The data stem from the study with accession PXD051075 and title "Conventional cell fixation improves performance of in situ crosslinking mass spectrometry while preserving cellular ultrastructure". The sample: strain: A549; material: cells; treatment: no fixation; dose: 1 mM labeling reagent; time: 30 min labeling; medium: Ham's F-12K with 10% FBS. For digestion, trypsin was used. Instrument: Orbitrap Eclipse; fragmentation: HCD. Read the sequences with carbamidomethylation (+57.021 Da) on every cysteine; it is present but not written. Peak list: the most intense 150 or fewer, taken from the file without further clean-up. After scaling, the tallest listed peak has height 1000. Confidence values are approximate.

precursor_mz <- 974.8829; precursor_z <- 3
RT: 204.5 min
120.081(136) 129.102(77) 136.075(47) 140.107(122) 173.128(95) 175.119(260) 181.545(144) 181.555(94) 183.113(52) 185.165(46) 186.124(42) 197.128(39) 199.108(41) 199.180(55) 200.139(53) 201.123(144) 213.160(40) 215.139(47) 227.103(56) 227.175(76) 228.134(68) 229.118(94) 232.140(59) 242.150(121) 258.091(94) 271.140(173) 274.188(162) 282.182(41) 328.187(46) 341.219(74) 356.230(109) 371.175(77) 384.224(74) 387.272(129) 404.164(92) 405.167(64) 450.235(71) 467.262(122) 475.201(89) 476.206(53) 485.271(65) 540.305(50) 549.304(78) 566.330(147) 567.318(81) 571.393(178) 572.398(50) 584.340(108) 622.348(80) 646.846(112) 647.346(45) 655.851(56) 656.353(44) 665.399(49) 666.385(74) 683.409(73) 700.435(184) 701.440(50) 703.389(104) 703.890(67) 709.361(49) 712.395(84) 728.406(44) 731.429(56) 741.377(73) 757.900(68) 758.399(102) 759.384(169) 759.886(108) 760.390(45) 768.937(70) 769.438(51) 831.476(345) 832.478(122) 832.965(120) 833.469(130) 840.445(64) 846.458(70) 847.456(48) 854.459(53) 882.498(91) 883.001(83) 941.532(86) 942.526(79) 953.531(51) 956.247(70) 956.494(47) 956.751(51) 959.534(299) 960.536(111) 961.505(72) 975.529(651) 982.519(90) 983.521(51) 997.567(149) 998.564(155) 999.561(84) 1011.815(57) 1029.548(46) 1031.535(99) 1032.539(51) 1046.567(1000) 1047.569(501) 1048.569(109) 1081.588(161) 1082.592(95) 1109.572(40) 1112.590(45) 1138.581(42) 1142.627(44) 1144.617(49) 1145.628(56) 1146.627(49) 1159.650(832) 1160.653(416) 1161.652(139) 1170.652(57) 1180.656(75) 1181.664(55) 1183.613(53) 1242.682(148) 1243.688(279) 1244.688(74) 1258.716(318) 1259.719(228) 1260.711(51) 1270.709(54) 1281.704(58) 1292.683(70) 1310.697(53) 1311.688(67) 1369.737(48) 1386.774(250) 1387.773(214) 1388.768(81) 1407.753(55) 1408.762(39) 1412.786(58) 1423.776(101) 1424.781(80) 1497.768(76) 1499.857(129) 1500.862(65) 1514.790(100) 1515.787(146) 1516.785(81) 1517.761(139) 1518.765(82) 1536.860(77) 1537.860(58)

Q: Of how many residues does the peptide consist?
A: 26 residues long.

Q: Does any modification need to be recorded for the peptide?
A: Yes, it has propionylation on K23.

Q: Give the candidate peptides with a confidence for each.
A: VGNLTVVGKEPESILQVLSQMEK[+56.0262]IVR
Conf.: highly likely

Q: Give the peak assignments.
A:
129.102  a2
173.128  int(TV-CO)
175.119  y1
183.113  int(TV-H2O)
185.165  int(VL-CO)
186.124  int(GK)
197.128  int(LT-H2O)
199.108  int(EP-CO)
199.180  int(IL-CO)
200.139  int(NL-CO)
201.123  int(TV)
213.160  int(VL)
215.139  int(LT)
227.103  int(EP)
227.175  int(IL)
228.134  int(NL)
242.150  int(LQ)
271.140  b3
274.188  y2
341.219  int(LQV)
356.230  a4
384.224  b4
387.272  y3
467.262  b5-H2O
485.271  b5
540.305  int(PESIL)
566.330  b6-H2O
567.318  b6-NH3
571.393  y4
572.398  y4 isotope
584.340  b6
646.846  b13-H2O^2
647.346  b13-H2O^2 isotope
655.851  b13^2
656.353  b13^2 isotope
665.399  b7-H2O
666.385  b7-NH3
683.409  b7
700.435  y5
701.440  y5 isotope
703.389  b14-H2O^2
703.890  b14-H2O^2 isotope
712.395  b14^2
768.937  b15^2
769.438  b15^2 isotope
831.476  y6
832.478  y6 isotope
832.965  b16^2
833.469  b16^2 isotope
882.498  b17^2
883.001  b17^2 isotope
941.532  y7-H2O
959.534  y7
960.536  y7 isotope
997.567  b10
998.564  b10 isotope
999.561  b10 2nd isotope
1029.548  y8-NH3
1046.567  y8
1047.569  y8 isotope
1048.569  y8 2nd isotope
1142.627  y9-NH3
1159.650  y9
1160.653  y9 isotope
1161.652  y9 2nd isotope
1258.716  y10
1259.719  y10 isotope
1292.683  b13-H2O
1310.697  b13
1386.774  y11
1387.773  y11 isotope
1388.768  y11 2nd isotope
1423.776  b14
1424.781  b14 isotope
1499.857  y12
1500.862  y12 isotope
1536.860  b15
1537.860  b15 isotope

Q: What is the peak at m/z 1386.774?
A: m/z 1386.774 is assigned as y11, that is, the last 11 residues (QVLSQMEKIVR), charge 1+.